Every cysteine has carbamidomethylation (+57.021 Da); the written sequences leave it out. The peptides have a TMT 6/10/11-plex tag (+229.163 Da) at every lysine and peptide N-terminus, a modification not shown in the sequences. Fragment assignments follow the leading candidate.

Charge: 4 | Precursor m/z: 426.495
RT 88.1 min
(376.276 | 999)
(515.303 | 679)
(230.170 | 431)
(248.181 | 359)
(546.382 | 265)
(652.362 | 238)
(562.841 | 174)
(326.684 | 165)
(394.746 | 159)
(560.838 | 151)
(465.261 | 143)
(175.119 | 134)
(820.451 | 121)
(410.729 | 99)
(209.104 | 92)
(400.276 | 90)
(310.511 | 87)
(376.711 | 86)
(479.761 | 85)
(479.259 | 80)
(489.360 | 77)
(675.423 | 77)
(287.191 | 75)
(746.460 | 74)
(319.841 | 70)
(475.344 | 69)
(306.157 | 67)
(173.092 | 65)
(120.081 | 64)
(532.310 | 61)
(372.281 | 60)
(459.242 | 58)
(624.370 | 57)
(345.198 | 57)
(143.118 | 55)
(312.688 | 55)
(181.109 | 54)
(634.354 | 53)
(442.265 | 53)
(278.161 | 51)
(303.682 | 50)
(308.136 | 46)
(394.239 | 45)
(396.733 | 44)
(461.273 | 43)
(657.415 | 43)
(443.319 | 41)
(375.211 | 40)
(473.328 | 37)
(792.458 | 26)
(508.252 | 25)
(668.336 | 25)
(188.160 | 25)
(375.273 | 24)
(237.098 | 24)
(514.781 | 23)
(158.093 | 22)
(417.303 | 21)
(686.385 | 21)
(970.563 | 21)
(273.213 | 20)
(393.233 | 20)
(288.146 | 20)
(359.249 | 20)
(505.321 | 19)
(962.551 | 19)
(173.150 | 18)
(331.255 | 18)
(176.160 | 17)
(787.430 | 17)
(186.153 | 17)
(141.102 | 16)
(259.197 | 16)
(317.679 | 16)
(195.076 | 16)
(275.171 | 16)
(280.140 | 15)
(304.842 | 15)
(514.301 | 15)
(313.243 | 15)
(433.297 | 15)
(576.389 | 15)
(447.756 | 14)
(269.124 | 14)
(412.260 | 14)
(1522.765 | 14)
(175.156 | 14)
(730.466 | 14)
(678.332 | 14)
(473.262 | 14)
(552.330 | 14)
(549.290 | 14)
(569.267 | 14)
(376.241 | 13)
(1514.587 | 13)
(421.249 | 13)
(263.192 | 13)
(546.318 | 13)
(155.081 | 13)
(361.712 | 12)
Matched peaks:
internal AH-CO: 181.109
internal AH: 209.104
intact tag: 230.170
a1: 259.197
internal AHA: 280.140
b1: 287.191
internal HPA: 306.157
b4-H2O²⁺: 317.679
b7³⁺: 319.841
b4²⁺: 326.684
y1-NH3: 359.249
a2: 372.281
b5²⁺: 375.211
y1: 376.276
b2: 400.276
b6²⁺: 410.729
y6²⁺: 442.265
b7²⁺: 479.259
b7²⁺+i: 479.761
y2: 489.360
b8²⁺: 514.781
b3: 515.303
y3: 546.382
a4: 624.370
b4-H2O: 634.354
b4: 652.362
y4-H2O: 657.415
y4: 675.423
y5: 746.460
a6: 792.458
b6: 820.451
Possible sequences:
#1 GIDHPAHAEGIK	secure, 99%
Elemental formula: C70[13C]8H125N19[15N]2O21
Monoisotopic mass: 1701.9568 Da
Intensity explained: 60%
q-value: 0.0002
Protein: Sterile alpha motif domain-containing protein 12 (SAMD12, Q8N8I0)
Neutral mass: 1701.951 Da

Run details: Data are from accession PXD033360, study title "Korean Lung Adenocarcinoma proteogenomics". Sample: Homo sapiens. The sample: material: lung tissue; clinical group: never-smoker lung adenocarcinoma without EGFR or ALK alteration; extract: tryptic peptides, high-pH reversed-phase fraction, global proteome; fraction: 9. Cleaved with trypsin. Instrument and fragmentation method: Q Exactive, HCD.